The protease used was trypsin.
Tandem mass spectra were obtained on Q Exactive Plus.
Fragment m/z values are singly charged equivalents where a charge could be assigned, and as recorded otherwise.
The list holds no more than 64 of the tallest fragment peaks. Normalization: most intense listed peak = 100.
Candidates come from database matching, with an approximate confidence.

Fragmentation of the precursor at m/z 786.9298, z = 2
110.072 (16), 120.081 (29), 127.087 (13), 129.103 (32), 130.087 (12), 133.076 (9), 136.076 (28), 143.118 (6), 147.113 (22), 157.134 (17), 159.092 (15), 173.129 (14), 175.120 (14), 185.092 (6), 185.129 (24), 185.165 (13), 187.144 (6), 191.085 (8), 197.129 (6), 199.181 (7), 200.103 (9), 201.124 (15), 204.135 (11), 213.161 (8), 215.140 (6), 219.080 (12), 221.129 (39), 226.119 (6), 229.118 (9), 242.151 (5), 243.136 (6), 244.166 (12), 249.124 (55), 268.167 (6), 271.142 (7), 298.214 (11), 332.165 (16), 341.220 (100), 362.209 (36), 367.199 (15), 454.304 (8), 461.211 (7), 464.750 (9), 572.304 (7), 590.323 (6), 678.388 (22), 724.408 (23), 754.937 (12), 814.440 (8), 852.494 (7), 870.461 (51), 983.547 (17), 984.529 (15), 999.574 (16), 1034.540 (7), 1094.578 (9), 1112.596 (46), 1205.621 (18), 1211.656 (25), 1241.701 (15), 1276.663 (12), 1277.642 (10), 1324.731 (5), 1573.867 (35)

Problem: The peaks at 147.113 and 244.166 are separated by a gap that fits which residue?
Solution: The distance between the peaks is 97.053, which fits the residue mass of proline (P), 97.053.

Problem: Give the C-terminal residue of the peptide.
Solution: The residue is lysine (K).

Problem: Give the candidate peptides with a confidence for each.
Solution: {"TFLVEIGTEELPPK": "99%"}

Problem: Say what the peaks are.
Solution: 147.113 [y1]; 244.166 [y2]; 341.220 [y3]; 454.304 [y4]; 870.461 [y8]; 983.547 [y9]; 1112.596 [y10]; 1211.656 [y11]; 1324.731 [y12]; 249.124 [b2]; 362.209 [b3]; 590.323 [b5]; 129.103 [y1-H2O]; 130.087 [y1-NH3]; 1094.578 [y10-H2O]; 221.129 [a2]; 185.165 [int. LV-CO]; 201.124 [int. VE-CO]; 213.161 [int. LV]; 215.140 [int. EI-CO]; 229.118 [int. VE]; 243.136 [int. EI]; 120.081 [imm. F]

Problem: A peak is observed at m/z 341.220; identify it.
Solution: m/z 341.220 represents y3, namely the last 3 residues (PPK), charge 1+.

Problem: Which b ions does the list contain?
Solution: b2, b3 and b5.